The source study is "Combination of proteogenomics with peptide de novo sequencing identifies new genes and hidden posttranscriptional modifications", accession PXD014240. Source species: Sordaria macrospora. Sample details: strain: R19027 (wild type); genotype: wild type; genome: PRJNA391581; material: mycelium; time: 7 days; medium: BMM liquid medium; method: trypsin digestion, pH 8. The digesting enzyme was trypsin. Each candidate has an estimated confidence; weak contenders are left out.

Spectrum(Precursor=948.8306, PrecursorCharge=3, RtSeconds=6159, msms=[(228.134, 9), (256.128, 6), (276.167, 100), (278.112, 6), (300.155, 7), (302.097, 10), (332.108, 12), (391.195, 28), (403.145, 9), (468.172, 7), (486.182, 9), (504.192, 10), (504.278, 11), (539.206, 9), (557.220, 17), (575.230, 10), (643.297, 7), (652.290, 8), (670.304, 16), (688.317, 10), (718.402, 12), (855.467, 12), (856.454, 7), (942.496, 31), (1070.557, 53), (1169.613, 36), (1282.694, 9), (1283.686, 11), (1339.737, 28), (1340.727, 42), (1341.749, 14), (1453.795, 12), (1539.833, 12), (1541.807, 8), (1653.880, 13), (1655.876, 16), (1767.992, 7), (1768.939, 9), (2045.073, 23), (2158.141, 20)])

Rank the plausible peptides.
ATTDDALLNYLNSLGLVQSHTLLDTR
Certainty: 99%

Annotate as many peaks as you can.
276.167 y2
1070.557 y9
1169.613 y10
942.496 y8
391.195 y3
1339.737 y12
557.220 b6-H2O
670.304 b7-H2O
1653.880 y15
1539.833 y14
718.402 y6
855.467 y7
332.108 internal TDD
504.278 y4
688.317 b7
504.192 b5
302.097 internal DDA
575.230 b6
1282.694 y11
228.134 internal LN
486.182 b5-H2O
403.145 internal TDDA
300.155 internal DAL
256.128 b3-H2O
278.112 internal NY

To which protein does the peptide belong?
Signal peptidase complex subunit 2 (SMACR_00241, A0A8S9A1E2), residues 17 to 42.